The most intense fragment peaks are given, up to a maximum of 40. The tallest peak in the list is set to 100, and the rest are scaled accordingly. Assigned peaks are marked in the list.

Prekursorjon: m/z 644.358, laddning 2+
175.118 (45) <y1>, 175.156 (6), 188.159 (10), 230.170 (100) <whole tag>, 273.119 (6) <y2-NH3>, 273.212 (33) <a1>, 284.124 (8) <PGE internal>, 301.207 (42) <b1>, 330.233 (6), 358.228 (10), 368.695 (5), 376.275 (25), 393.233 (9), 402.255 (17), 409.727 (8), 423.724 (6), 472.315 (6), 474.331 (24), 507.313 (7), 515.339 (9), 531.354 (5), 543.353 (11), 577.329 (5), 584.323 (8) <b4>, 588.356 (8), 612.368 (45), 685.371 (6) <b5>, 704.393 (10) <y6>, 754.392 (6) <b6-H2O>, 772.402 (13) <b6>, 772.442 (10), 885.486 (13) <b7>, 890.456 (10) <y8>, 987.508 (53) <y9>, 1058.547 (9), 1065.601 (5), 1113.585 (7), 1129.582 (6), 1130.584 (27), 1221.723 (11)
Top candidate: (+229.16)-APGETSLIDR
Match confidence: confident
Mods: a TMT 6/10/11-plex tag on the N-terminus | Molecular formula: C52[13C]4H95N14[15N]O19 | Calculated monoisotopic mass: 1286.7033 Da | Share of listed intensity explained: 54% | Bond coverage: 7 of 9 | Source protein: E3 ubiquitin-protein ligase HECTD1 (Hectd1, Q69ZR2) | Position in protein: 1011-1020 | Organism: Mus musculus | Precursor neutral mass: 1286.701 Da | Residues the ladder does not order: G3-E4, I8-D9

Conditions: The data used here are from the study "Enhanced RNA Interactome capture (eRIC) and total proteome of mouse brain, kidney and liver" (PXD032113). The sample was taken from Mus musculus. The sample: strain: C57BL/6J; genotype: wild type. The protein sample was treated with trypsin for digestion. Analysis was carried out on Orbitrap Fusion Lumos.